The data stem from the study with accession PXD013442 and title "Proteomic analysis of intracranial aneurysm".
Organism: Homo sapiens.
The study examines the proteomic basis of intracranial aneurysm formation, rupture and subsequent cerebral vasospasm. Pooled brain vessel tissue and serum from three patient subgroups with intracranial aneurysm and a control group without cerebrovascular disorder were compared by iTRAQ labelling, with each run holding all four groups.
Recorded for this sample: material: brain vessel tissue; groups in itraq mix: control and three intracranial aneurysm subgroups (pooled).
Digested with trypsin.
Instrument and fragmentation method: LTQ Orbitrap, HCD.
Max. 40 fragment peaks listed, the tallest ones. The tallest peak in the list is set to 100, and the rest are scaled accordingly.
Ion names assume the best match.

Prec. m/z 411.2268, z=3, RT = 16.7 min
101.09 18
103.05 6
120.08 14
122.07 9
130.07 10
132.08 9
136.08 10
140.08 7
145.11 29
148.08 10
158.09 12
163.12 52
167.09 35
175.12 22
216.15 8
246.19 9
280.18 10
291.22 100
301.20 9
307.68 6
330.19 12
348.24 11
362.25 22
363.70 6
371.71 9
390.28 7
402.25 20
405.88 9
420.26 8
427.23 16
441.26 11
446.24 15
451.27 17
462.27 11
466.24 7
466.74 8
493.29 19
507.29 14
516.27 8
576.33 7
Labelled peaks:
y1	175.12
y4	462.27
y7++	466.24
b2	301.20
y1-NH3	158.09
b6-H2O++	427.23
imm. F	120.08
cleaved tag	145.11
y7++ isotope	466.74
Possible sequences: {"[+144.1021]-GVFH[+57.0215]QTVSR": "very low, 35%", "something unlisted": "moderate, 65%"}